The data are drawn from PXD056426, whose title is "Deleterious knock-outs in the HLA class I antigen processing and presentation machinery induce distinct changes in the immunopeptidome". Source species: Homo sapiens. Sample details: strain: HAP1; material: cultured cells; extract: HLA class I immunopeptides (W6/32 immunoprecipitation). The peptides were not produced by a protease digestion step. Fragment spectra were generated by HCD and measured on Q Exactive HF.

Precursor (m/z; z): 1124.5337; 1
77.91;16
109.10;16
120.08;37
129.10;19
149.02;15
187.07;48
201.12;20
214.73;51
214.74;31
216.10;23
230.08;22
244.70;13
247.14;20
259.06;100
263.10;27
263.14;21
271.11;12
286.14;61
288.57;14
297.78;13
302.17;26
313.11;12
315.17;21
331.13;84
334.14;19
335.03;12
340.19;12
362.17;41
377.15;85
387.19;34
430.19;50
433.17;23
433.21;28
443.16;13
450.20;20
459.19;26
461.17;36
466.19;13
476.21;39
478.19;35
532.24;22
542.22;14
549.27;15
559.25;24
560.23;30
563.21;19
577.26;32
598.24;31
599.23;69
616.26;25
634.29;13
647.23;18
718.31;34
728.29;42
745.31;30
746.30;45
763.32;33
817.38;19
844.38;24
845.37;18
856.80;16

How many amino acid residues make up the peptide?
10 residues.

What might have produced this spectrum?
GEVTNDFVML (almost certain)

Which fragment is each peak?
377.15 [internal NDF]; 331.13 [internal TND]; 599.23 [b6-NH3]; 286.14 [b3]; 430.19 [internal VTND]; 187.07 [b2]; 746.30 [b7-NH3]; 362.17 [internal DFV]; 476.21 [internal NDFV]; 120.08 [imm. F]; 478.19 [internal TNDF]; 387.19 [b4]; 763.32 [b7]; 598.24 [b6-H2O]; 745.31 [b7-H2O]; 616.26 [b6]; 844.38 [b8-H2O]; 263.14 [y2]; 315.17 [internal VTN]; 845.37 [b8-NH3]; 313.11 [internal TND-H2O]

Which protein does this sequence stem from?
Large ribosomal subunit protein uL3 (RPL3, P39023), residues 324 to 333.

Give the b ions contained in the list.
b2, b3, b4, b6 and b7.